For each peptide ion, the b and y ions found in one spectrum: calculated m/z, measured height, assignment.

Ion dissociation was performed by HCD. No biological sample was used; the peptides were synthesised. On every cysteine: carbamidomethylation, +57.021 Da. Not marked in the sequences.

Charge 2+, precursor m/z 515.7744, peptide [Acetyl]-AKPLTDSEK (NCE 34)
(147.11,7) (y1)
(242.15,2) (b2)
(276.16,2) (y2)
(339.20,2) (b3)
(363.19,13) (y3)
(395.20,9) (y7 2+)
(459.25,10) (y8 2+)
(478.21,5) (y4)
(579.26,15) (y5)
(668.36,2) (b6)
(692.35,10) (y6)
(789.40,100) (y7)
(917.49,1) (y8)

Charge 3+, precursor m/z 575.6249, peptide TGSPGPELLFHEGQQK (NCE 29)
(147.11,4) (y1)
(159.08,30) (b2)
(246.11,18) (b3)
(275.17,2) (y2)
(363.68,6) (y6 2+)
(437.21,4) (y7 2+)
(460.25,8) (y4)
(493.76,3) (y8 2+)
(550.30,6) (y9 2+)
(589.29,11) (y5)
(614.82,4) (y10 2+)
(663.35,51) (y11 2+)
(691.86,53) (y12 2+)
(726.35,16) (y6)
(740.38,100) (y13 2+)
(783.90,12) (y14 2+)
(812.41,4) (y15 2+)
(873.42,16) (y7)
(986.51,8) (y8)
(1099.59,5) (y9)

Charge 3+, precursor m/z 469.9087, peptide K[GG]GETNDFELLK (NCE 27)
(147.11,41) (y1)
(260.20,35) (y2)
(265.63,2) (b4 2+)
(300.17,19) (b2)
(322.65,4) (b5 2+)
(325.20,10) (y5 2+)
(373.28,43) (y3)
(380.17,11) (b6 2+)
(382.71,3) (y6 2+)
(429.21,43) (b3)
(490.26,2) (y8 2+)
(502.32,100) (y4)
(518.22,3) (b8 2+)
(530.26,28) (b4)
(644.30,18) (b5)
(649.39,67) (y5)
(759.33,41) (b6)
(764.42,57) (y6)
(878.46,14) (y7)
(906.40,3) (b7)
(979.51,3) (y8)
(1035.44,6) (b8)
(1148.52,4) (b9)

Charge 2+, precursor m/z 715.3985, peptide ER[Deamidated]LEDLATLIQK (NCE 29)
(147.11,14) (y1)
(275.17,31) (y2)
(287.14,30) (b2)
(388.26,32) (y3)
(400.22,15) (b3)
(501.34,24) (y4)
(515.79,2) (y9 2+)
(529.26,2) (b4)
(572.33,8) (y10 2+)
(602.39,51) (y5)
(644.29,2) (b5)
(650.88,1) (y11 2+)
(673.42,84) (y6)
(757.37,2) (b6)
(786.51,46) (y7)
(901.54,88) (y8)
(929.46,1) (b8)
(1030.58,93) (y9)
(1143.66,100) (y10)
(1283.68,1) (b11)

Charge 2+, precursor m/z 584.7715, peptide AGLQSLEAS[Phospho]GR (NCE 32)
(129.07,7) (b2)
(175.12,19) (y1)
(232.14,33) (y2)
(242.15,100) (b3)
(370.21,19) (b4)
(399.14,16) (y3)
(457.24,8) (b5)
(464.20,6) (y8 2+)
(470.18,13) (y4)
(570.32,5) (b6)
(599.22,25) (y5)
(712.30,28) (y6)
(799.33,83) (y7)

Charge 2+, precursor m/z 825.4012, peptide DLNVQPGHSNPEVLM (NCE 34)
(150.06,21) (y1)
(229.12,44) (b2)
(263.14,45) (y2)
(343.16,100) (b3)
(362.21,1) (y3)
(442.23,41) (b4)
(531.75,3) (b10 2+)
(570.29,8) (b5)
(580.28,3) (b11 2+)
(588.31,6) (y5)
(644.80,5) (b12 2+)
(694.33,2) (b13 2+)
(861.42,6) (b8)
(926.44,2) (y8)
(948.45,5) (b9)
(983.46,1) (y9)
(1062.50,24) (b10)
(1080.51,16) (y10)
(1159.55,3) (b11)
(1288.59,16) (b12)
(1387.66,6) (b13)